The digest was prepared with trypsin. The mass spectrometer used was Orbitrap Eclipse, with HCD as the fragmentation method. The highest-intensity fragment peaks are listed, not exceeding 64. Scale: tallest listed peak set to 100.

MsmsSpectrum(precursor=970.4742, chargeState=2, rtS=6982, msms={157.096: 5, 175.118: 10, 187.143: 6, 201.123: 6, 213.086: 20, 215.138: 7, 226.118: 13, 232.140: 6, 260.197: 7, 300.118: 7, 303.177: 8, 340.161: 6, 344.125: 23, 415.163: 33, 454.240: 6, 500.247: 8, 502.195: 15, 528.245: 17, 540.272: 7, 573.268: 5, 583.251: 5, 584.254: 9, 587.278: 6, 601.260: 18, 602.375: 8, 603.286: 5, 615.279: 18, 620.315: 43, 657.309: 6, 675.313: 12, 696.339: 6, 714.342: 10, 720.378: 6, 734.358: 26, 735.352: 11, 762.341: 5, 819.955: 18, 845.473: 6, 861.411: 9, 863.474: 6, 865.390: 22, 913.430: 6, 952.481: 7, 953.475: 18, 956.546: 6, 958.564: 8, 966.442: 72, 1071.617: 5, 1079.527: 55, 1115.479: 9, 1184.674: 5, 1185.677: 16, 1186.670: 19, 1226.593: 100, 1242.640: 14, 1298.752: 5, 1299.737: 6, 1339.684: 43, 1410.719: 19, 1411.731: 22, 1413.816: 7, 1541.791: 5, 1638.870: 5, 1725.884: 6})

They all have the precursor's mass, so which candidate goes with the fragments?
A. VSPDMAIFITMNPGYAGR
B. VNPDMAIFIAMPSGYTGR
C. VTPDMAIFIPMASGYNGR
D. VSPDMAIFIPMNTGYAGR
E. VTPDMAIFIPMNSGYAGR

(A)
How many b and y ions match? 15 for A, 2 for B, 4 for C, 12 for D and 5 for E.

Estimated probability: 99%
What each peak is: 175.118 [y1] | 187.143 [int IT-CO] | 213.086 [int PD] | 215.138 [int IT] | 232.140 [y2] | 300.118 [int SPD] | 303.177 [y3] | 344.125 [int PDM] | 415.163 [int PDMA] | 528.245 [int PDMAI] | 540.272 [y10++] | 573.268 [a6] | 583.251 [b6-H2O] | 601.260 [b6] | 603.286 [y6-NH3] | 620.315 [y6] | 675.313 [int PDMAIF] | 696.339 [b7-H2O] | 714.342 [b7] | 734.358 [y7] | 861.411 [b8] | 865.390 [y8] | 966.442 [y9] | 1079.527 [y10] | 1226.593 [y11] | 1339.684 [y12] | 1410.719 [y13] | 1411.731 [y13 isotope]